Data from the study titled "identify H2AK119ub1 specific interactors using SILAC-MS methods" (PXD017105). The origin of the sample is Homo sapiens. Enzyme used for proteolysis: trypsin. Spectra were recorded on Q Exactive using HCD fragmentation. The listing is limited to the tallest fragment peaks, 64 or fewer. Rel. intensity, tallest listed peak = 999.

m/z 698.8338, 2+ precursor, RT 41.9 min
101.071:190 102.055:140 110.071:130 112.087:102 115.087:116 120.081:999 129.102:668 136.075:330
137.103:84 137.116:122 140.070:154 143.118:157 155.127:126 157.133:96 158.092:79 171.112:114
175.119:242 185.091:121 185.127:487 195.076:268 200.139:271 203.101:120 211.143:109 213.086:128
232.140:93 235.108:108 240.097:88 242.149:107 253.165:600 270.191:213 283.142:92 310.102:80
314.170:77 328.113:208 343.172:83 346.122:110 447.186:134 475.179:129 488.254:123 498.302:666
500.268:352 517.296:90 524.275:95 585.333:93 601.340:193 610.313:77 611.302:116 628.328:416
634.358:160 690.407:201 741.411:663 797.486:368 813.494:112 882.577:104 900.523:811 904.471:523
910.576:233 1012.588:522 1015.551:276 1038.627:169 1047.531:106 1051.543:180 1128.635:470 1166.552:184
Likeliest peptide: ETDFYLQSVER[Label:13C(6)15N(4)]
Certainty: 0.99
Other possibilities: none
Modified residues: a heavy SILAC label on R11 | Mass error: -1.1 ppm | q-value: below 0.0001 | Protein match: Activator of basal transcription 1 (ABT1, Q9ULW3) | Residues: 181-191 | Protein's organism: Homo sapiens | Stretches of unproven order: E1-D3, S8-V9
Peak labels: imm Q at 101.071; a1+ at 102.055; imm F at 120.081; imm Y at 136.075; y1+ at 185.127; a2+ at 203.101; b2-H2O+ at 213.086; y2+ at 314.170; b3-H2O+ at 328.113; b3+ at 346.122; b4-H2O+ at 475.179; y4+ at 500.268; y5-H2O+ at 610.313; y5-NH3+ at 611.302; y5+ at 628.328; y6+ at 741.411; y7+ at 904.471; y8+ at 1051.543